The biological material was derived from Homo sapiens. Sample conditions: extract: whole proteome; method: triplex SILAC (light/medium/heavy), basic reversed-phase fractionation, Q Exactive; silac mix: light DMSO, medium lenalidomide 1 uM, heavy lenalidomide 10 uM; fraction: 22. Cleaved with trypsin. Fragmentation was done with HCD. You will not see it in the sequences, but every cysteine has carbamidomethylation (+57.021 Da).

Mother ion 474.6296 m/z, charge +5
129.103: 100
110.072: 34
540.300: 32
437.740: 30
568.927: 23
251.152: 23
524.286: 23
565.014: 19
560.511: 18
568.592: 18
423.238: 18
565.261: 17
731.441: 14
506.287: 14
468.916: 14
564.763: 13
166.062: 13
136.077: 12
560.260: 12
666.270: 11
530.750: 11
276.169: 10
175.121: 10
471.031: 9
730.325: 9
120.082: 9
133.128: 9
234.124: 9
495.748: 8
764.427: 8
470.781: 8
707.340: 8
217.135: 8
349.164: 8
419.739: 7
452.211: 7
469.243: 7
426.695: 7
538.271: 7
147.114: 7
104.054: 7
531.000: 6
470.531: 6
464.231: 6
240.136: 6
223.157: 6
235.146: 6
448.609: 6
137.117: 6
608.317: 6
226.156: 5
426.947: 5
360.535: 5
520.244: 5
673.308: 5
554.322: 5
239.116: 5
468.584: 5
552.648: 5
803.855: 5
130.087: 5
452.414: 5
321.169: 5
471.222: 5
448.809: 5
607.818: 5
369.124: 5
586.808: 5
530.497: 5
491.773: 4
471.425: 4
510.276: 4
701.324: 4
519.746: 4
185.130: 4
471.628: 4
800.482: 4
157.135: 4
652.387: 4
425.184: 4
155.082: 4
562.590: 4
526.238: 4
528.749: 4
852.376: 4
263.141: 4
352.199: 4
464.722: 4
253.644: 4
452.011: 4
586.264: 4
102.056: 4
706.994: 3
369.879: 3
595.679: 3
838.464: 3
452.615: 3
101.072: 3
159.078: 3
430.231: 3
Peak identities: [(175.121, "y1"), (276.169, "y2"), (423.238, "y3"), (524.286, "y4"), (652.387, "y5"), (464.231, "y7^2"), (528.749, "y8^2"), (586.264, "y9^2"), (666.270, "y10^2"), (730.325, "y11^2"), (803.855, "y12^2"), (852.376, "y13^2"), (568.592, "y13^3"), (673.308, "y16^3"), (706.994, "y17^3"), (452.011, "y18^5"), (251.152, "b2"), (352.199, "b3"), (538.271, "b5"), (253.644, "y4-H2O^2"), (519.746, "y8-H2O^2"), (520.244, "b5-H2O"), (223.157, "a2"), (471.031, "precursor-H2O^5"), (471.222, "precursor-NH3^5"), (425.184, "internal HTGE"), (102.056, "E immonium"), (110.072, "H immonium"), (120.082, "F immonium"), (452.211, "y18^5 isotope"), (452.414, "y18^5 2nd isotope"), (452.615, "y18^5 3rd isotope"), (471.425, "precursor-NH3^5 isotope"), (471.628, "precursor-NH3^5 2nd isotope"), (568.927, "y13^3 isotope")]
Proposed sequence: IHTGEKPFKCDECDKTFTR - high, 99%
Calculated monoisotopic mass: 2368.0940 Da
Share of listed intensity explained: 34%
From protein: Zinc finger protein 184 (ZNF184, Q99676)
Residues: 355-373
Taxon: Homo sapiens
Observed mass: 2368.112 Da